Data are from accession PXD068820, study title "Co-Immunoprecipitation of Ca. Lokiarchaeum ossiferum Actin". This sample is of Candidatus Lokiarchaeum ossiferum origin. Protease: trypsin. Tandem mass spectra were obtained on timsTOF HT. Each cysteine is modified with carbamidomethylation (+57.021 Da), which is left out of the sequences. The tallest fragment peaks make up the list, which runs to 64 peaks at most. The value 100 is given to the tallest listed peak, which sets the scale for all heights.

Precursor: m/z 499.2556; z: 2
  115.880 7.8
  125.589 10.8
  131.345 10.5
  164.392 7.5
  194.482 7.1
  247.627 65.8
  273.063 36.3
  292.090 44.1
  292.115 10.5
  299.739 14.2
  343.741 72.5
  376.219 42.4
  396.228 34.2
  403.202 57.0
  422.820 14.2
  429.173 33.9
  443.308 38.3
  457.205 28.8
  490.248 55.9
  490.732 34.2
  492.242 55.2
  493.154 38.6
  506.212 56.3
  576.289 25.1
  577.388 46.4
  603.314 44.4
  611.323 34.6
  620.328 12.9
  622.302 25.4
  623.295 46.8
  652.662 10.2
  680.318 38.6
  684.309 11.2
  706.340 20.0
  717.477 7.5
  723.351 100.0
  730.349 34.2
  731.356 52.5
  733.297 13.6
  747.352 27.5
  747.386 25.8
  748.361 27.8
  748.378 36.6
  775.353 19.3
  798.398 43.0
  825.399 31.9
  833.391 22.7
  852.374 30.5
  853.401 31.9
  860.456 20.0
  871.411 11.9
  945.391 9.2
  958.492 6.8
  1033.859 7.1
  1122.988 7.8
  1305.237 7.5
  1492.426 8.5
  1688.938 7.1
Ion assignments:
y3	376.219
y7	860.456
b5	622.302
b6	723.351
y6-NH3	730.349
b7-H2O	833.391
Sequences that fit:
* HIQNETQK, 95%
Mass error: -2.2 ppm
Intensity explained: 15%
Bond coverage: 3 of 7
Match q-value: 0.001
Neutral mass: 996.497 Da
Order not shown by the fragments: I2-E5, Q7-K8